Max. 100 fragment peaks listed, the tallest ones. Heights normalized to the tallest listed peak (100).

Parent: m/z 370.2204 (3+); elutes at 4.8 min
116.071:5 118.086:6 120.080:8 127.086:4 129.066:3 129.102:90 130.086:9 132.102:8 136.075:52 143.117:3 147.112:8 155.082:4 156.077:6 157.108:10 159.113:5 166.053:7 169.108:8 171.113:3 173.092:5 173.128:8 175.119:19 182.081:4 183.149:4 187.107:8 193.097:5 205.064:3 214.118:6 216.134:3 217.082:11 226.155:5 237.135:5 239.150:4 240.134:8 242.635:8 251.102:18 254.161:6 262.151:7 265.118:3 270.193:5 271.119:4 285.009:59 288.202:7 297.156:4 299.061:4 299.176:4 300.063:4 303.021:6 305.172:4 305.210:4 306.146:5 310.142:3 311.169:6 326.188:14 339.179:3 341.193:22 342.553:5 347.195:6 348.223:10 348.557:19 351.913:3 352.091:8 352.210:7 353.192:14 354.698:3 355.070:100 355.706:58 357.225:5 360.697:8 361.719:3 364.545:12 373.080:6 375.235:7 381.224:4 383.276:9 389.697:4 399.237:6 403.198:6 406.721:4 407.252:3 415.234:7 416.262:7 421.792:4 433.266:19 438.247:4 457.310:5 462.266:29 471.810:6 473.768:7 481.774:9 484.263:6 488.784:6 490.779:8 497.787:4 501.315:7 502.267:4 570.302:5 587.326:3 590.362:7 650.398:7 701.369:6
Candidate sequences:
  KQYVKSLSR [confident, 99%]
Backbone bonds with an ion: 6 of 8; Precursor neutral mass: 1107.639 Da; Residues whose order the peaks leave open: Q2-V4
Ions assigned: imm(Y) = 136.075, y4 = 462.266, y1 = 175.119, p-NH3+++ = 364.545, y1-H2O = 157.108, y8-H2O++ = 481.774, b2-H2O++ = 120.080, b2-NH3 = 240.134, y8++ = 490.779, y5 = 590.362, y2 = 262.151, y3 = 375.235, b3-NH3 = 403.198, y3-H2O = 357.225, b4-NH3 = 502.267, b2-H2O = 239.150

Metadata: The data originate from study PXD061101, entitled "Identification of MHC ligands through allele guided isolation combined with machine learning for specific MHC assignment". The specimen is from Homo sapiens. Experimental condition: strain: LP-1; material: cell line MHC class I immunopeptides; extract: sequential acetonitrile elution (mix). Protease treatment was omitted before the peptides were measured. The measurements used Q Exactive as the mass spectrometer and HCD for fragmentation.